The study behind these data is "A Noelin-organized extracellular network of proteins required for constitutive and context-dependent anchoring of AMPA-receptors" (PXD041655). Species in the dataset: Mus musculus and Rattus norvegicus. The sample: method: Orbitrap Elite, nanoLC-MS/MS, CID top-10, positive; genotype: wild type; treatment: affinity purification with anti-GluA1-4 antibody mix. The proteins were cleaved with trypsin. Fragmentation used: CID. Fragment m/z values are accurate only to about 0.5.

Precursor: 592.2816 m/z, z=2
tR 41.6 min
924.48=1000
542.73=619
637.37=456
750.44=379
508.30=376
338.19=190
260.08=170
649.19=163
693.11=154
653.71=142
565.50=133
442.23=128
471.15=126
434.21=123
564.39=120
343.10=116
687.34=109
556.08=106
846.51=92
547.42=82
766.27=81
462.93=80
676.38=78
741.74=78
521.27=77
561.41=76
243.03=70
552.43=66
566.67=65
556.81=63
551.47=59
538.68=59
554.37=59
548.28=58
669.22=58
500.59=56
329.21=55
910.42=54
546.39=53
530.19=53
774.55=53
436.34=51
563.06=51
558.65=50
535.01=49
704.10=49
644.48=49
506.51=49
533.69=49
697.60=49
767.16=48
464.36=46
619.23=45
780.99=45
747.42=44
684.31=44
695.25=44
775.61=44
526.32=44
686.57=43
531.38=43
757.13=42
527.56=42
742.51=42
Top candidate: VC[Carbamidomethyl]C[Propionamide]IEGIYR
P(correct): 90%
Calculated mass: 1182.5526 Da
Share of listed intensity explained: 50%
Backbone bonds with an ion: 6 of 8
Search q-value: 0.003
Annotation: 260.08 b2; 338.19 y2; 434.21 b3; 462.93 y7 2+; 508.30 y4; 542.73 y8 2+; 637.37 y5; 676.38 b5; 750.44 y6; 846.51 b7; 924.48 y7